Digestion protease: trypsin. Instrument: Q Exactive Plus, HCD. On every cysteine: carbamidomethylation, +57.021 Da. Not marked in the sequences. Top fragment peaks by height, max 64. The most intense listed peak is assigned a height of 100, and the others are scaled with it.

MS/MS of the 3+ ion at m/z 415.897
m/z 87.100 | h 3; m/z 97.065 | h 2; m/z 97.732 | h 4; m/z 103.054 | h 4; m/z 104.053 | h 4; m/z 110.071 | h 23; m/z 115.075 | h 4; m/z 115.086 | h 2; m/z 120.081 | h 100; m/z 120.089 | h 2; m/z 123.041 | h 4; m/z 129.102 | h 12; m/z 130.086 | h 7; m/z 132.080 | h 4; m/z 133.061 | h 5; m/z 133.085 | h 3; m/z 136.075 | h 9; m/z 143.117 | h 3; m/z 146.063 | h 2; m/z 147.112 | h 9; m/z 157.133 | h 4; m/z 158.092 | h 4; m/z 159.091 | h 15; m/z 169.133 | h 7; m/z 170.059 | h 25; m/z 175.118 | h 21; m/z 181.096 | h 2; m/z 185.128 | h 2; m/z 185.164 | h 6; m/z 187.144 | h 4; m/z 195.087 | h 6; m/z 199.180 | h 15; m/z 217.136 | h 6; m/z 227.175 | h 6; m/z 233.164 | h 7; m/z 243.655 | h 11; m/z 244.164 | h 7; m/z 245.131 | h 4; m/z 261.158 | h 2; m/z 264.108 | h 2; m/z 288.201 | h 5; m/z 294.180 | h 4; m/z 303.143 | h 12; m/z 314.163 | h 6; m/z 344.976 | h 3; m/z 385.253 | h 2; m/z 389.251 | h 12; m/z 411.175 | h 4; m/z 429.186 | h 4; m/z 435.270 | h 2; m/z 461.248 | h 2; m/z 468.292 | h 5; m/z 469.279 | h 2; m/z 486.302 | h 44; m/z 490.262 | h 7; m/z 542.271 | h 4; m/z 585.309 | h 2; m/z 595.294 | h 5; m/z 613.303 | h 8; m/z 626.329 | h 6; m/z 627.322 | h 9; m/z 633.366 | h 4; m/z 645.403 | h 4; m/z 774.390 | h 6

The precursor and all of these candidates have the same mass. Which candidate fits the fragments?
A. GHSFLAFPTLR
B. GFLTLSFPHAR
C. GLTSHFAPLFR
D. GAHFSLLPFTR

A; GHSFLAFPTLR. Matched b and y ions per candidate: 10 for A, 1 for B, 2 for C and 3 for D.

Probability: 99%
Assignments:
m/z 120.081: imm. F
m/z 486.302: y4+
m/z 110.071: imm. H
m/z 175.118: y1+
m/z 389.251: y3+
m/z 243.655: y4++
m/z 613.303: b6+
m/z 233.164: internal-FL-CO
m/z 195.087: b2+
m/z 468.292: y4-H2O+
m/z 288.201: y2+
m/z 595.294: b6-H2O+
m/z 542.271: b5+
m/z 429.186: b4+
m/z 633.366: y5+
m/z 411.175: b4-H2O+
m/z 158.092: y1-NH3+
m/z 157.133: internal-LA-CO
m/z 585.309: a6+
m/z 264.108: b3-H2O+
m/z 469.279: y4-NH3+
m/z 185.128: internal-LA
m/z 261.158: internal-FL